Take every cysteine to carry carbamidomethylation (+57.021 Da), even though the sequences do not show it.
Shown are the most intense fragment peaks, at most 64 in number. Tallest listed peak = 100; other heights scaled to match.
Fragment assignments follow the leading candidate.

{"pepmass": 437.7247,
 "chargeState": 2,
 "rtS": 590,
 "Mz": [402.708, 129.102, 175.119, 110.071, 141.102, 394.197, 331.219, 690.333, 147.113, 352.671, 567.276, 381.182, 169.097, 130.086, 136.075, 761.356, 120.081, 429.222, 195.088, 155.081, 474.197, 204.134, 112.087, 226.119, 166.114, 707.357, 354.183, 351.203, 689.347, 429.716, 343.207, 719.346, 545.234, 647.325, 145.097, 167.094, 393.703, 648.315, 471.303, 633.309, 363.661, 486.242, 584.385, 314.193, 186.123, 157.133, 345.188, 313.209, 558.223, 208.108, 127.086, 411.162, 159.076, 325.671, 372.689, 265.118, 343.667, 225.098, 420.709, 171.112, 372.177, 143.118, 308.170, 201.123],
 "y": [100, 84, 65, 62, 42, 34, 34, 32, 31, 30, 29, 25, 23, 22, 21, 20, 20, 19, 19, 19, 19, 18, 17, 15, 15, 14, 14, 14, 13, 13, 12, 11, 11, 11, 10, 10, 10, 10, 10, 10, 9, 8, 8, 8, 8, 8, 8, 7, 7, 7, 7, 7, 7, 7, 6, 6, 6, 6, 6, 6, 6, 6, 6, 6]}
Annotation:
  147.11 y1 +K
  204.13 y2 +G
  351.20 y3 +F
  567.28 y5 +SE
  352.67 y6++ +H
  761.36 y7 +G
  381.18 y7++
  171.11 b2 +IG
  308.17 b3 +H
  129.10 y1-H2O
  130.09 y1-NH3
  186.12 y2-H2O
  343.67 y6-H2O++
  372.18 y7-H2O++
  143.12 a2
  411.16 internal GHSE
  110.07 imm. H
  120.08 imm. F
Rank 1: IGHSEFGK
Confidence: 99%
Other possibilities: nothing close
Elemental formula: C39H59N11O12
Precursor error: +0.4 ppm
Matched intensity: 35%
Cleavages seen: 6 of 7
Order not shown by the fragments: S4-E5

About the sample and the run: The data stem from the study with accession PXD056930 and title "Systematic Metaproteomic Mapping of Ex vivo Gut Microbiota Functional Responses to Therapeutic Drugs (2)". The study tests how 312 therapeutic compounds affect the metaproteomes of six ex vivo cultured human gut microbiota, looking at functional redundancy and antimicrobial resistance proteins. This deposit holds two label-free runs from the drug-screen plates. Sample details: organism: human gut metagenome; material: feces (ex vivo cultured gut microbiota). The proteins had been digested by trypsin. Which instrument and fragmentation? Orbitrap Exploris 480 and HCD.